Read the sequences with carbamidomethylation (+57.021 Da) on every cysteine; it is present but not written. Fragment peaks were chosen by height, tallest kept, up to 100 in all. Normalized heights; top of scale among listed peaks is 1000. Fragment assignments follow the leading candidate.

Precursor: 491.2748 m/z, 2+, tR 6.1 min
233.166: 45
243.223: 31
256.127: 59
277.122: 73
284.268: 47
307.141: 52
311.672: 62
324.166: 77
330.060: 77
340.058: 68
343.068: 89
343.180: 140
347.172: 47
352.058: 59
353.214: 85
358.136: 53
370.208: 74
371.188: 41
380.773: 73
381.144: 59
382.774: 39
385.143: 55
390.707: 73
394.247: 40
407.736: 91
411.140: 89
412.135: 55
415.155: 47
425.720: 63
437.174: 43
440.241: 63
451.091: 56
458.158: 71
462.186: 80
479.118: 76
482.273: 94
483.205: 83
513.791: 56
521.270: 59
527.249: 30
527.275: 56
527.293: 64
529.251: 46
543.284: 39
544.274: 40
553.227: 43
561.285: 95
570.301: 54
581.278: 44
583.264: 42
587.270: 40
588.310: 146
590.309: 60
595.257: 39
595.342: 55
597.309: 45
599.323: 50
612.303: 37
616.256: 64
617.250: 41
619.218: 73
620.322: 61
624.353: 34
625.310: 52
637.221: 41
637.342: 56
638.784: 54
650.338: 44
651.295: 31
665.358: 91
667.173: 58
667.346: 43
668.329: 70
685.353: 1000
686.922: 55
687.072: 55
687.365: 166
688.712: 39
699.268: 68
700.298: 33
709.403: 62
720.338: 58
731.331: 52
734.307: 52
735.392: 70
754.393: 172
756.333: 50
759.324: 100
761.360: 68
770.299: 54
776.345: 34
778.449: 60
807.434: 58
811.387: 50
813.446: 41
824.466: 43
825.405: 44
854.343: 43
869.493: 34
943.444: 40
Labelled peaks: 588.310 y5 | 685.353 y6 | 343.180 y6^2 | 813.446 y7 | 394.247 b4 | 807.434 b8 | 570.301 y5-18 | 667.346 y6-18 | 668.329 y6-17 | 482.273 parent-18^2
Putative peptide: PAKPPSTQR
ID confidence: 95%
Not ruled out: n/a
PTMs: none
Theoretical neutral mass: 980.5403 Da
Mass error: -5.4 ppm
Intensity explained: 24%
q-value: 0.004
Peptide ends: one end was not made by the enzyme
Residues the ladder does not order: P1-A2, P5-Q8

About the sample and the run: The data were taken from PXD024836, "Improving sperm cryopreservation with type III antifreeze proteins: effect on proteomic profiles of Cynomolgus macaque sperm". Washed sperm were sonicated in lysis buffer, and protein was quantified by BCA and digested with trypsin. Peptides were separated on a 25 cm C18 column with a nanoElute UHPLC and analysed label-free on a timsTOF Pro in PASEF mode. Experimental condition: organism: Macaca fascicularis; material: sperm. The protease used was trypsin. Acquired on timsTOF Pro.